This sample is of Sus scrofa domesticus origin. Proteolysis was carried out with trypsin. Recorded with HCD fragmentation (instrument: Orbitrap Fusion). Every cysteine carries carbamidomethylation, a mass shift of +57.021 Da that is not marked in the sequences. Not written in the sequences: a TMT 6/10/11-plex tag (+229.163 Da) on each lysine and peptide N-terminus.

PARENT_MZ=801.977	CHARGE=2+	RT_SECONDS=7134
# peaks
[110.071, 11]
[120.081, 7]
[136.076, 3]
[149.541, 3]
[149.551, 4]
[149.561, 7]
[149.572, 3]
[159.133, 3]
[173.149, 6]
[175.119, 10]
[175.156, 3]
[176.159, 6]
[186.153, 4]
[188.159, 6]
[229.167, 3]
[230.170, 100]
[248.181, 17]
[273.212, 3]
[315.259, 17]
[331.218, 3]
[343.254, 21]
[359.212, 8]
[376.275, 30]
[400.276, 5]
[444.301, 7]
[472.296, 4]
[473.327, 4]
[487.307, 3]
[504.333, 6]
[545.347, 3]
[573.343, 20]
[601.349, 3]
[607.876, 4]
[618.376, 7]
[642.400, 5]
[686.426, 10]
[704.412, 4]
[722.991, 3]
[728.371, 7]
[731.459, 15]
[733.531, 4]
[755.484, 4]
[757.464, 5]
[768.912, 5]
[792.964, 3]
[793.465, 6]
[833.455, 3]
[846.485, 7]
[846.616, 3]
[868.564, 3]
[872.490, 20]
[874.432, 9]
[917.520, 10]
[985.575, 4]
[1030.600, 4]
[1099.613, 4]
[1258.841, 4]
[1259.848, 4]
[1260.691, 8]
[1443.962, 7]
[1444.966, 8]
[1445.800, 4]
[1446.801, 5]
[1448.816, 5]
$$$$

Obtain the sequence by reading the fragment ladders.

The neutral mass is 1601.939 Da for the 2+ precursor at m/z 801.977.

We read the y series from the C-terminus, starting from water plus a proton (19.018):
y1 376.275: +357.257 = K(+229.16)
y2 504.333: +128.058 = Q
y3 618.376: +114.043 = N
y4 731.459: +113.083 = L/I
y5 846.485: +115.026 = D
y6 917.520: +71.035 = A
y7 1030.600: +113.080 = L/I
y9 1260.691: +230.091 = possibly E + T, or M + V (order not shown)
The whole peptide (MH+) lies 342.26 above the last y ion, matching L/I with the terminal +229.16

Beginning at a proton (1.007), read the b ions from the N-terminus:
b1 343.254: +342.247 = L/I with the terminal +229.16
b2 444.301: +101.047 = T
b3 573.343: +129.042 = E
b4 686.426: +113.083 = L/I
b5 757.464: +71.038 = A
b6 872.490: +115.026 = D
b7 985.575: +113.085 = L/I
b8 1099.613: +114.038 = N
The last b ion falls 485.32 short of MH+ minus water, which corresponds to possibly K(+229.16) + Q (order not shown)

The peptide matched here is ITEIADLNQK; its mass is calculated as 1601.939 Da. The masses do not tell L from I, so that choice is not read from the ladders.

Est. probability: 99%
Assignments: 230.170 -> whole tag | 315.259 -> a1 | 343.254 -> b1 | 376.275 -> y1 | 444.301 -> b2 | 487.307 -> y2-NH3 | 504.333 -> y2 | 545.347 -> a3 | 573.343 -> b3 | 601.349 -> y3-NH3 | 618.376 -> y3 | 686.426 -> b4 | 731.459 -> y4 | 757.464 -> b5 | 792.964 -> precursor-H2O^2+ | 793.465 -> precursor-NH3^2+ | 846.485 -> y5 | 872.490 -> b6 | 917.520 -> y6 | 985.575 -> b7 | 1030.600 -> y7 | 1099.613 -> b8 | 1260.691 -> y9